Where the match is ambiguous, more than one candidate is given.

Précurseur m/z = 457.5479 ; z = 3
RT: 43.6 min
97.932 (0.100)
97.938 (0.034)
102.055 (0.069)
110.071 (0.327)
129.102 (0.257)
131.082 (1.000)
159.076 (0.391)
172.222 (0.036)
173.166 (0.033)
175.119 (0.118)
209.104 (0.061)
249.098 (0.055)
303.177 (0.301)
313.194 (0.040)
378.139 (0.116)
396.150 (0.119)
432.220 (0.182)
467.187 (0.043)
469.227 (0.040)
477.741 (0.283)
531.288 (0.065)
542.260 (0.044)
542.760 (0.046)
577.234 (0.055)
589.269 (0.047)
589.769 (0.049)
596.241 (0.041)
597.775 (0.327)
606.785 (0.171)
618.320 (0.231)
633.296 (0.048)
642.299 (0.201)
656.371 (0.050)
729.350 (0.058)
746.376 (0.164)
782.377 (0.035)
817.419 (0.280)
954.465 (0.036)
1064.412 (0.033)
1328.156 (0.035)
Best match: SAEEHAQSVEQR [99%]
Calculated mass: 1369.6222 Da | Bond coverage: 11 of 11 | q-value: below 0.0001 | Source protein: Calponin-homology (CH) domain-containing protein (NEMVEDRAFT_v1g211305, A7SF38) | Observed mass: 1369.622 Da | Residues whose order the peaks leave open: none
Peak labels:
97.932 (0.100) = ?
97.938 (0.034) = ?
102.055 (0.069) = imm. E
110.071 (0.327) = imm. H
129.102 (0.257) = ?
131.082 (1.000) = a2
159.076 (0.391) = b2
172.222 (0.036) = ?
173.166 (0.033) = ?
175.119 (0.118) = y1
209.104 (0.061) = internal-HA
249.098 (0.055) = ?
303.177 (0.301) = y2
313.194 (0.040) = ?
378.139 (0.116) = internal-EEH-H2O
396.150 (0.119) = internal-EEH
432.220 (0.182) = y3
467.187 (0.043) = internal-AEEH
469.227 (0.040) = y8-NH3^2
477.741 (0.283) = y8^2
531.288 (0.065) = y4
542.260 (0.044) = y9^2
542.760 (0.046) = y9^2+i
577.234 (0.055) = ?
589.269 (0.047) = ?
589.769 (0.049) = ?
596.241 (0.041) = ?
597.775 (0.327) = y10-H2O^2
606.785 (0.171) = y10^2
618.320 (0.231) = y5
633.296 (0.048) = y11-H2O^2
642.299 (0.201) = y11^2
656.371 (0.050) = ?
729.350 (0.058) = y6-NH3
746.376 (0.164) = y6
782.377 (0.035) = ?
817.419 (0.280) = y7
954.465 (0.036) = y8
1064.412 (0.033) = ?
1328.156 (0.035) = ?

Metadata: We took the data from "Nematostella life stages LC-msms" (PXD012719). Species of origin: Nematostella vectensis. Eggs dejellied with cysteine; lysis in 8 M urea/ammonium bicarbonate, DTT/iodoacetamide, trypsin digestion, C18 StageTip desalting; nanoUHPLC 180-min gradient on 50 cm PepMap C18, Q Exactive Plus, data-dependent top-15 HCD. Proteins were digested with trypsin. The spectra were recorded with HCD fragmentation.